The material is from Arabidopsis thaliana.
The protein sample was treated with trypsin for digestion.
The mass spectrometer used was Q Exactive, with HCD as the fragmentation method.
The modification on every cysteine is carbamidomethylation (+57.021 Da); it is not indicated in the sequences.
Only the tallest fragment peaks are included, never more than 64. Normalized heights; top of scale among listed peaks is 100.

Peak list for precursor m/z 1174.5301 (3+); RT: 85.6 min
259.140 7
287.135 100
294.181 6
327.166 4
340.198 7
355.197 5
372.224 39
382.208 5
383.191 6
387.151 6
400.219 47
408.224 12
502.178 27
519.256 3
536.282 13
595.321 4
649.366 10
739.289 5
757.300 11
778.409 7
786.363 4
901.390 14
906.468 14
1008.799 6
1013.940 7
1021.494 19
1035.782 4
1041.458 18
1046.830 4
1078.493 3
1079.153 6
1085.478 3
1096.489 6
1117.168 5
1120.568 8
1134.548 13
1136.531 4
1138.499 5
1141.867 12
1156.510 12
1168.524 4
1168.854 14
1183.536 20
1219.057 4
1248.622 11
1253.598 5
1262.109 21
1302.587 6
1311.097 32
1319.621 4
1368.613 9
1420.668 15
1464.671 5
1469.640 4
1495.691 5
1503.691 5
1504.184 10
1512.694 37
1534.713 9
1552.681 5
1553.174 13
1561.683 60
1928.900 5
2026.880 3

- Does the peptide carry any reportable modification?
  Yes. What should be reported: phosphorylation on S18.

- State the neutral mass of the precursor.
  In daltons, 3520.568, from (m/z − 1.00728) × 3.

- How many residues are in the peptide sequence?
  It has 32 residues.

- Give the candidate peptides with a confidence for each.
  * TANLPSSDDPSAPNKPES[+79.9663]VNGDQVDQEIQNFK: high

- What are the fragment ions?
  259.140: a3
287.135: b3
294.181: y2
340.198: internal PNK
355.197: internal KPE
372.224: a4
382.208: b4-H2O
383.191: b4-NH3
387.151: internal PSSD
400.219: b4
408.224: y3
502.178: internal PSSDD
519.256: y4-NH3
536.282: y4
595.321: internal PSAPNK
649.366: y5
778.409: y6
786.363: b8
901.390: b9
906.468: y7
1013.940: y17++
1021.494: y8
1079.153: y29+++
1085.478: b11
1117.168: y30+++
1120.568: y9
1134.548: y20-H3PO4++
1138.499: b12-H2O
1141.867: precursor-H3PO4+++
1156.510: b12
1168.524: precursor-H2O+++
1168.854: precursor-NH3+++
1183.536: y20++
1219.057: y21++
1248.622: y10
1262.109: y23-H3PO4++
1302.587: y23-NH3++
1311.097: y23++
1319.621: y24-H3PO4++
1368.613: y24++
1420.668: y12
1469.640: y26++
1495.691: b15
1512.694: y28-H3PO4++
1534.713: y13
1552.681: y28-H2O++
1553.174: y28-NH3++
1561.683: y28++
1928.900: y17-H3PO4
2026.880: y17